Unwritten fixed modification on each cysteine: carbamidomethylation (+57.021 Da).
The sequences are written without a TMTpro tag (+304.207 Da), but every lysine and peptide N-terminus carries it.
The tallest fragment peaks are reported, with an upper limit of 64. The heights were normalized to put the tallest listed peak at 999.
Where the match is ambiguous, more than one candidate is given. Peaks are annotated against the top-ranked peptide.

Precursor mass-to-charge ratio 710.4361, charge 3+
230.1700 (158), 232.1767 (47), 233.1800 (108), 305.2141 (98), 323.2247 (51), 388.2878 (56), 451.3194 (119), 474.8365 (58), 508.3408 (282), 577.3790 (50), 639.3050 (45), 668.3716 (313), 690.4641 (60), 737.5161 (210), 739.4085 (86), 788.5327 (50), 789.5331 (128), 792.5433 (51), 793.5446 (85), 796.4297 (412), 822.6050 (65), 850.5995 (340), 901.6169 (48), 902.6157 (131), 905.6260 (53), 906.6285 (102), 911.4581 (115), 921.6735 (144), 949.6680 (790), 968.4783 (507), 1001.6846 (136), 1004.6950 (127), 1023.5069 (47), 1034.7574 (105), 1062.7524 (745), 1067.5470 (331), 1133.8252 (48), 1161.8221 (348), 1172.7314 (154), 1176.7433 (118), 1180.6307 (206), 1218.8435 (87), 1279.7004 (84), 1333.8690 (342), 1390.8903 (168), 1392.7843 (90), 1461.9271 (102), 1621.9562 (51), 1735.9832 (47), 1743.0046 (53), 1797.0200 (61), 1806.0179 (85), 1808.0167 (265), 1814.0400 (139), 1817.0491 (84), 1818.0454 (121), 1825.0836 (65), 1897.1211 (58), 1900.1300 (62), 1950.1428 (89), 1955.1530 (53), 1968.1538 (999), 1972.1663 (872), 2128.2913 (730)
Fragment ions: 451.3194 [y(1)+], 508.3408 [y(2)+], 668.3716 [y(3)+], 739.4085 [y(4)+], 796.4297 [y(5)+], 911.4581 [y(6)+], 968.4783 [y(7)+], 1067.5470 [y(8)+], 1180.6307 [y(9)+], 1279.7004 [y(10)+], 1392.7843 [y(11)+], 737.5161 [b(1)+], 850.5995 [b(2)+], 949.6680 [b(3)+], 1062.7524 [b(4)+], 1161.8221 [b(5)+], 1218.8435 [b(6)+], 1333.8690 [b(7)+], 1390.8903 [b(8)+], 1461.9271 [b(9)+], 1621.9562 [b(10)+], 822.6050 [a(2)+], 921.6735 [a(3)+], 1034.7574 [a(4)+], 1133.8252 [a(5)+], 305.2141 [tag ion]
Top hit: KLVIVGDGACGK (confidence 0.99)
Modifications: only the fixed ones
Formula: C76[13C]21H168N18[15N]6O25S
Theoretical neutral mass: 2128.2860 Da
Mass error: +0.2 ppm
Explained intensity: 52%
Bonds covered: 11 of 11
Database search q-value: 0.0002
Measured neutral mass: 2128.286 Da
Residues whose order the peaks leave open: none

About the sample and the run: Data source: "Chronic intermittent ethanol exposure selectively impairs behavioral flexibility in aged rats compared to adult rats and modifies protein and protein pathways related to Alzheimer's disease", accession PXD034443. Origin (species): Rattus norvegicus. Conditions of this sample: material: hippocampus; time: aged (70 weeks old at start); tmt mix: ethanol gavage and water gavage rats; fraction: 20. The protease used was trypsin. The mass spectrometer used for acquisition was Q Exactive HF.